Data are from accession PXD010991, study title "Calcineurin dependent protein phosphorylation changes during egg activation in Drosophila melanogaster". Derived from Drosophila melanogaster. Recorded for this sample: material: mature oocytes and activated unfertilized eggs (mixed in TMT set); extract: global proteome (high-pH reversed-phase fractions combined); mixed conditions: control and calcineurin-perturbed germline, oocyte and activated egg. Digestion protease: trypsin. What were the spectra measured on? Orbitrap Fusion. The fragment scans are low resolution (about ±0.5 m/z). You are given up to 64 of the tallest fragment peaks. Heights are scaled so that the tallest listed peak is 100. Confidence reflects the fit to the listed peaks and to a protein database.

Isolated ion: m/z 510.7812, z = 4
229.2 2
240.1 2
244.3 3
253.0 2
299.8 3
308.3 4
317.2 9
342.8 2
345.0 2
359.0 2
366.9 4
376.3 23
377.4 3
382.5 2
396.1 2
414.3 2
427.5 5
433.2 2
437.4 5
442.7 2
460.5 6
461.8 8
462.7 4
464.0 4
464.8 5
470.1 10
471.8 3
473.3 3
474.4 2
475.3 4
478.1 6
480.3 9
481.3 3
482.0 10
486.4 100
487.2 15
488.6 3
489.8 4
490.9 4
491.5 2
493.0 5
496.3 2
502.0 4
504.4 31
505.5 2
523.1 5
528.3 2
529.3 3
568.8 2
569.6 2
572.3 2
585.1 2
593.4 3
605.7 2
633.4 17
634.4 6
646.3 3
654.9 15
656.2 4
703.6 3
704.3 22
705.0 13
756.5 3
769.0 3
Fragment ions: a1 or y3 2+ (317.2), y1 (376.3), y1 13C (377.4), precursor-H3PO4 4+ (486.4), y2 (504.4), y2 13C (505.5), b3 (572.3), y3 (633.4), y3 13C (634.4), b7 2+ (654.9), b8 2+ (704.3), b5-H3PO4 (756.5)
Top hit: (+229.16)-DLNDS(+79.97)PK(+229.16)VEQK(+229.16) [almost certain, 98%]
Bond coverage: 5 of 10
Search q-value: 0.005
Taxon: Drosophila melanogaster
Order taken from the database: D1-N3, D4-K7